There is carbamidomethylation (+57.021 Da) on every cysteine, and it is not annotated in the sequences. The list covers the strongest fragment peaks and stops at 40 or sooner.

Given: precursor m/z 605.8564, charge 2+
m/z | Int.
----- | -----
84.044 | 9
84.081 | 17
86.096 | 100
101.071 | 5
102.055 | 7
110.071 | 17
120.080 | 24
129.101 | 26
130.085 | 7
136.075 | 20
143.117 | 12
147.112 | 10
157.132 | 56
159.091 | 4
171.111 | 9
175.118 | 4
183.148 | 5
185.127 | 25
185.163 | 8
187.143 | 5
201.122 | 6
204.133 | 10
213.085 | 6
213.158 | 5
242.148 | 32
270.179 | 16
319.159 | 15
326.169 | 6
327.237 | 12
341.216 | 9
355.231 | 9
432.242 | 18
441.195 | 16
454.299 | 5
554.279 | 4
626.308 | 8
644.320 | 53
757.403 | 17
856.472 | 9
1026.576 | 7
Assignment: AIGLVVPELN(+0.98)GK (confidence 99%)
PTMs: deamidation on N10
Mass error: +1.1 ppm
Intensity explained: 70%
Backbone bonds with an ion: 8 of 11
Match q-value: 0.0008
Observed mass: 1209.698 Da
Order not fixed by the main ion series: A1-I2, V6-E8
Labelled peaks: 84.044 imm E-H2O, 84.081 imm K-NH3, 86.096 imm L/I, 102.055 imm E, 129.101 y1-H2O, 130.085 y1-NH3, 143.117 internal-IG-CO, 147.112 y1, 157.132 a2, 171.111 internal-IG, 185.127 b2, 185.163 internal-LV-CO, 204.133 y2, 213.158 internal-LV, 242.148 b3, 270.179 internal-GLV, 319.159 y3, 326.169 internal-VPE, 327.237 a4, 355.231 b4, 432.242 y4, 454.299 b5, 757.403 y7, 856.472 y8, 1026.576 y10

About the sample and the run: The digest was prepared with trypsin. Run on Q Exactive Plus, fragmented with HCD.